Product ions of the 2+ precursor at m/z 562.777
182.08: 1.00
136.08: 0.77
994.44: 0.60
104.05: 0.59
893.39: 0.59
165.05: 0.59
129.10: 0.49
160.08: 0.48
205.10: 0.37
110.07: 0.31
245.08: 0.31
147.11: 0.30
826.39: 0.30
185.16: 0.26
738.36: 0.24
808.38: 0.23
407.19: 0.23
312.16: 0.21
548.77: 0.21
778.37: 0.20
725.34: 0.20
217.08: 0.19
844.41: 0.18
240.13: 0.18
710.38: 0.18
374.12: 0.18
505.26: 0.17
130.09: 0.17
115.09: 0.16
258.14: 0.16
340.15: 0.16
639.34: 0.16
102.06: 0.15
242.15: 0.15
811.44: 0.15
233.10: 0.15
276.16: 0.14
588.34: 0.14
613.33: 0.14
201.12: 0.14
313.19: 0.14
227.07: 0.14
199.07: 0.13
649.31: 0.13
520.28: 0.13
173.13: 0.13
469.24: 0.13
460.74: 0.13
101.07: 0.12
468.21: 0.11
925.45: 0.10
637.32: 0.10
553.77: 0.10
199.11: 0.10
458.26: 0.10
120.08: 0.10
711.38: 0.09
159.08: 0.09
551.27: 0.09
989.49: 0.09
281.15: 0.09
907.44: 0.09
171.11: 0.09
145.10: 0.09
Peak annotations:
101.07 → Q immonium
102.06 → a1+
136.08 → Y immonium
182.08 → y1+
217.08 → a2+
227.07 → b2-H2O+
245.08 → b2+
281.15 → y2+
340.15 → b3-H2O+
458.26 → internal KETV
468.21 → b4-H2O+
553.77 → parent-H2O++
639.34 → y5+
725.34 → b6-H2O+
826.39 → b7-H2O+
844.41 → b7+
Putative IDs:
  EDIQKETVY 99%
PTMs: none
Formula: C49H77N11O19
Calculated mass: 1123.5397 Da
Intensity explained: 29%
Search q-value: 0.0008
Protein match: X-ray repair cross-complementing protein 5 (XRCC5, P13010)
Observed mass: 1123.539 Da
Cleavage: one end was not made by the enzyme
Order not shown by the fragments: E1-D2, I3-Q4, K5-T7

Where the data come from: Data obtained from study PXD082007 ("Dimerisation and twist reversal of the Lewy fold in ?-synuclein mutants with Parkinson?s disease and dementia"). Source organism: Homo sapiens. The protein sample was treated with trypsin for digestion. Method used for fragmentation: HCD.